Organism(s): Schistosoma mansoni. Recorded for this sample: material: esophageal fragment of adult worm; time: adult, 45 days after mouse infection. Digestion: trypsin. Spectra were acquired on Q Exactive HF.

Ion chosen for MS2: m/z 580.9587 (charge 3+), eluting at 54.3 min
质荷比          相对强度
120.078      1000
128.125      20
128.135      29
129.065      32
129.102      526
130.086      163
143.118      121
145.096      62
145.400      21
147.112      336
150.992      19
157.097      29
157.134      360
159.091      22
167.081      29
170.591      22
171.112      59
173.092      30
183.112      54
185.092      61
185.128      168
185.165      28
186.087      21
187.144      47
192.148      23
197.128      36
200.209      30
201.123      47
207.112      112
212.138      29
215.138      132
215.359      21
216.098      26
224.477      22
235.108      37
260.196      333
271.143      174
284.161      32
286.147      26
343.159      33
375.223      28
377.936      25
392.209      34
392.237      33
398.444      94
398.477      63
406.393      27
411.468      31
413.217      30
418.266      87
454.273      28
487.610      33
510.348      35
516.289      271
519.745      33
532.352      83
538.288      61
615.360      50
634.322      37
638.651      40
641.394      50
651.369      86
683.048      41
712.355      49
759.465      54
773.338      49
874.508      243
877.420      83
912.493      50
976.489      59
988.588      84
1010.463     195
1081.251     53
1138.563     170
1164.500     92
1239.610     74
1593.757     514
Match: LGFPSTKDDELYDIK
Conf.: high, 99%
Formula: C79H121N17O27
Cleavages seen: 10 of 14
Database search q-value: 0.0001
Species: Schistosoma mansoni
Precursor neutral mass: 1739.854 Da
Peak identities:
147.112  y1+
260.196  y2+
375.223  y3+
538.288  y4+
651.369  y5+
1010.463  y8+
1138.563  y9+
1239.610  y10+
712.355  y12++
171.112  b2+
129.102  y1-H2O+
130.086  y1-NH3+
877.420  y7-H2O+
143.118  a2+
120.078  imm. F